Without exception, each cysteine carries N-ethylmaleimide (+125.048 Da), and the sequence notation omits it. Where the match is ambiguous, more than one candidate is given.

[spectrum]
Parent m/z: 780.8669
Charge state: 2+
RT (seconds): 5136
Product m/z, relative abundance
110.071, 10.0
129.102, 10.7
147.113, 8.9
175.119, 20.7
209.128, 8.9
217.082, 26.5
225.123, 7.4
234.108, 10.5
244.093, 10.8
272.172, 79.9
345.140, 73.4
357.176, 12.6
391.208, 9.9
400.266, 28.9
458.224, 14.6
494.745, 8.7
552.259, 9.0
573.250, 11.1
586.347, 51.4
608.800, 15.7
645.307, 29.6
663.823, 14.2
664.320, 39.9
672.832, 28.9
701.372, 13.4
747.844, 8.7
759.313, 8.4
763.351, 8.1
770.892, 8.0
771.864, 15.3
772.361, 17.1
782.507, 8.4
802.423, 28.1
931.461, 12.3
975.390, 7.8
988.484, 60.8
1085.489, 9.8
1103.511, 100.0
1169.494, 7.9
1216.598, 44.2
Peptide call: TDQLDGETDWKPR (confident, 99%)
Theoretical neutral mass: 1559.7216 Da | Error: -1.5 ppm | Precursor neutral mass: 1559.719 Da | Order not fixed by the main ion series: T1-D2
Fragment annotation: y1 at 175.119, y2 at 272.172, y3 at 400.266, y4 at 586.347, y5 at 701.372, y6 at 802.423, y7 at 931.461, y8 at 988.484, y8++ at 494.745, y9 at 1103.511, y9++ at 552.259, y10 at 1216.598, y10++ at 608.800, y11++ at 672.832, b2 at 217.082, b3 at 345.140, b4 at 458.224, b5 at 573.250, b7 at 759.313, b9 at 975.390, y11-H2O++ at 663.823, y11-NH3++ at 664.320, precursor-H2O++ at 771.864, precursor-NH3++ at 772.361, DQ internal at 244.093, DQL internal at 357.176

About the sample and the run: Species sampled: Drosophila melanogaster. Digestion of the proteins employed trypsin. The measurements used Q Exactive Plus as the mass spectrometer and HCD for fragmentation.